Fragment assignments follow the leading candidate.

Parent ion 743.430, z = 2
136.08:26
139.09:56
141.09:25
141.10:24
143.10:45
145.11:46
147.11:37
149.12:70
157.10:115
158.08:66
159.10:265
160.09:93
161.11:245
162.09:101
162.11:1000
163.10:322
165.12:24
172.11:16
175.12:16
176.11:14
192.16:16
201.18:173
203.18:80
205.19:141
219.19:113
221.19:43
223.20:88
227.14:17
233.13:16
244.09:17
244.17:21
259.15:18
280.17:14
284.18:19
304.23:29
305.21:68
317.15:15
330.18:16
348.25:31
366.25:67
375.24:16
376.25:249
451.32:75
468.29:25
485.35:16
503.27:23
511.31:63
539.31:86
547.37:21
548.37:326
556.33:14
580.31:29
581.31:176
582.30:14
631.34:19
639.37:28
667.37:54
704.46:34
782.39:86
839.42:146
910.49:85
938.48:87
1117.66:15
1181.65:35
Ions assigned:
ion	m/z
y1 +K[iTRAQ8plex]	451.32
y2 +P	548.37
y4 +GV	704.46
b1 +[iTRAQ8plex]-A	376.25
b2 +Y	539.31
b3 +Q	667.37
b4 +D	782.39
b5 +G	839.42
b6 +V	938.48
a1	348.25
a2	511.31
a3	639.37
a6	910.49
immonium Y	136.08
tag ion	305.21
Likeliest peptide: [iTRAQ8plex]-AYQDGVPK[iTRAQ8plex]
Confidence in the match: 0.99
Close rivals: none close
Mods: an iTRAQ 8-plex tag on the N-terminus and an iTRAQ 8-plex tag on K8
Molecular formula: C53[13C]14H108N16[15N]2O19
Theoretical neutral mass: 1484.8449 Da
Explained intensity: 27%
Bonds covered: 7 of 7
Protein match: Citrate synthase (PHATRDRAFT_30145, B7G9P5)
Location: 191-198
Organism: Phaeodactylum tricornutum

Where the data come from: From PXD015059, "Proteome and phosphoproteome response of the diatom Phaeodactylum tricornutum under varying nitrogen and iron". The sample material stems from Phaeodactylum tricornutum. Sample conditions: material: cells. Proteolytic enzyme: trypsin. Spectra were acquired on LTQ Orbitrap Velos.